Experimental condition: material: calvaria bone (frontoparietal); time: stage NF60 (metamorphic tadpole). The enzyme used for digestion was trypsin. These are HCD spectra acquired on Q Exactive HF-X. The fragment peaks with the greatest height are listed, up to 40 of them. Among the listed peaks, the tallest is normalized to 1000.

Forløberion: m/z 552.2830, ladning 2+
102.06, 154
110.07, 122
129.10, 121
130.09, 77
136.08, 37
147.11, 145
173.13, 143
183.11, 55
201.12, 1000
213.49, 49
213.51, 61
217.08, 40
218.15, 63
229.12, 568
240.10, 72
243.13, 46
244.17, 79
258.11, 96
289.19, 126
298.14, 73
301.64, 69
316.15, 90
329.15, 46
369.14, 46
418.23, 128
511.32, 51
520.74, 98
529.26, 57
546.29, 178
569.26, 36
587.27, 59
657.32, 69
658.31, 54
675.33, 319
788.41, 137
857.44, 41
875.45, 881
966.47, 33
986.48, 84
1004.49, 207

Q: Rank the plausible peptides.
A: VESLEQEAAK, probability 99%

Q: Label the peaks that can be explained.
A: 102.06 [imm(E)] | 129.10 [y1-H2O] | 130.09 [y1-NH3] | 147.11 [y1] | 201.12 [a2] | 217.08 [internal ES] | 218.15 [y2] | 229.12 [b2] | 240.10 [internal EQ-H2O] | 243.13 [internal LE] | 258.11 [internal EQ] | 289.19 [y3] | 298.14 [b3-H2O] | 316.15 [b3] | 329.15 [internal QEA] | 418.23 [y4] | 529.26 [y5-NH3] | 546.29 [y5] | 657.32 [y6-H2O] | 658.31 [y6-NH3] | 675.33 [y6] | 788.41 [y7] | 857.44 [y8-H2O] | 875.45 [y8] | 986.48 [y9-H2O] | 1004.49 [y9]

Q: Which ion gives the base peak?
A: m/z 201.12 corresponds to a2, i.e. the first 2 residues (VE), charge 1+, minus CO.